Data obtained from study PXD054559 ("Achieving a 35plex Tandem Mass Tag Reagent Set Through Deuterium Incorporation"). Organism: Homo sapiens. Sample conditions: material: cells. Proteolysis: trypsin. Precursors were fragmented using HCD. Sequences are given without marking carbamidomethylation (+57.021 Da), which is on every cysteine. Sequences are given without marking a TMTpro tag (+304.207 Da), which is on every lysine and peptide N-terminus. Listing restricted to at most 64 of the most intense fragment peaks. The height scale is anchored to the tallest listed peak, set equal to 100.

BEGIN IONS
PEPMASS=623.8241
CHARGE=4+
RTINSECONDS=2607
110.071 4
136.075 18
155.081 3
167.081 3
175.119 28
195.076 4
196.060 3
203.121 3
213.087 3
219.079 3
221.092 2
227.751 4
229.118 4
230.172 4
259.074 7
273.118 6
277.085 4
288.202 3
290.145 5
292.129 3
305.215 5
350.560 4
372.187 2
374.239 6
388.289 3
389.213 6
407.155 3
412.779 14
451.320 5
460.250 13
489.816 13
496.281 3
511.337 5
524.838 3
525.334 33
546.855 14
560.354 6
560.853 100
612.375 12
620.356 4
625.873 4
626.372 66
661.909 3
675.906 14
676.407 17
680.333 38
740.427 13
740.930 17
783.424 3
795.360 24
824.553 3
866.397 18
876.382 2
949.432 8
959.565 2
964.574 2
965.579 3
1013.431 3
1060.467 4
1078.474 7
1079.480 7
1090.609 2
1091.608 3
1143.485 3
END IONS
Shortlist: {"SKPGAAMVEM[+15.9949]ADGYAVDR": 0.99}
Mods: oxidation on M10
Formula: C94[13C]14H176N24[15N]4O34S2
Error: -0.9 ppm
Cleavages seen: 14 of 17
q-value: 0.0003
Identified fragments:
175.119 y1
290.145 y2
389.213 y3
460.250 y4
680.333 y6
795.360 y7
866.397 y8
1013.431 y9
824.553 b2
412.779 b2(2+)
489.816 b4(2+)
525.334 b5(2+)
560.853 b6(2+)
626.372 b7(2+)
675.906 b8(2+)
740.427 b9(2+)
273.118 y2-17
372.187 y3-17
949.432 y9-64
1078.474 y10-64
155.081 int(PG)
219.079 int(M[+15.9949]A)
221.092 int(GY)
229.118 int(VE)
259.074 int(EM[+15.9949]-18)
277.085 int(EM[+15.9949])
292.129 int(GYA)
407.155 int(ADGY)
136.075 imm(Y)
305.215 cleaved tag
676.407 b8(2+)+i
740.930 b9(2+)+i
1079.480 y10-64+i